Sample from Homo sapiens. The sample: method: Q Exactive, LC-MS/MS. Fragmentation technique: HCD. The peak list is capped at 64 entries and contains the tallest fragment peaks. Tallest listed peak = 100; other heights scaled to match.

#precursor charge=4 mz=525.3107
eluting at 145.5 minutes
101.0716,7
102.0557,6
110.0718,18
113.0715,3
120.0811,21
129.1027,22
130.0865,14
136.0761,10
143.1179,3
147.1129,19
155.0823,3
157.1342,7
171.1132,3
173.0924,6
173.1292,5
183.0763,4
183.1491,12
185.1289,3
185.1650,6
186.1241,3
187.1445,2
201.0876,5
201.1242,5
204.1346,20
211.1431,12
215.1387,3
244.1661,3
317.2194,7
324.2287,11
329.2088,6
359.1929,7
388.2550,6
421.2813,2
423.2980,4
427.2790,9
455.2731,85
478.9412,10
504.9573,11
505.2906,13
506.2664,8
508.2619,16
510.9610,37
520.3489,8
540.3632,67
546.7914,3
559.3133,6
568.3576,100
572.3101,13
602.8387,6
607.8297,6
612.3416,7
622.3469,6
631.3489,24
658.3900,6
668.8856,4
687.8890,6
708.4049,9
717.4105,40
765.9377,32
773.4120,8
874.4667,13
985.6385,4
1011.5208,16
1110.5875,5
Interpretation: RVAAGLPPILVHTDAAQALGK
ID confidence: confident, 99%
Molecular formula: C94H160N28O26; Bonds covered: 14 of 20; From protein: Selenocysteine lyase (SCLY, Q96I15); Location: 220-240; Protein's organism: Homo sapiens
Annotated peaks:
- 101.0716: immonium Q
- 110.0718: immonium H
- 120.0811: b_2-NH3²⁺
- 129.1027: y_1-H2O
- 130.0865: y_1-NH3
- 143.1179: int VA-CO
- 147.1129: y_1
- 157.1342: int AL-CO
- 171.1132: int VA
- 183.1491: int LP-CO
- 185.1289: int AL
- 186.1241: y_2-H2O
- 204.1346: y_2
- 211.1431: int LP
- 317.2194: y_3
- 324.2287: int PIL
- 388.2550: y_4
- 421.2813: int LPPI
- 423.2980: int PILV
- 427.2790: a_5
- 455.2731: b_5
- 506.2664: y_10²⁺
- 510.9610: y_15³⁺
- 520.3489: int PPILV
- 540.3632: a_6
- 546.7914: y_11-H2O²⁺
- 568.3576: b_6
- 612.3416: y_12²⁺
- 658.3900: y_7
- 668.8856: y_13²⁺
- 708.4049: y_14-H2O²⁺
- 717.4105: y_14²⁺
- 765.9377: y_15²⁺
- 773.4120: y_8
- 874.4667: y_9
- 1011.5208: y_10
- 1110.5875: y_11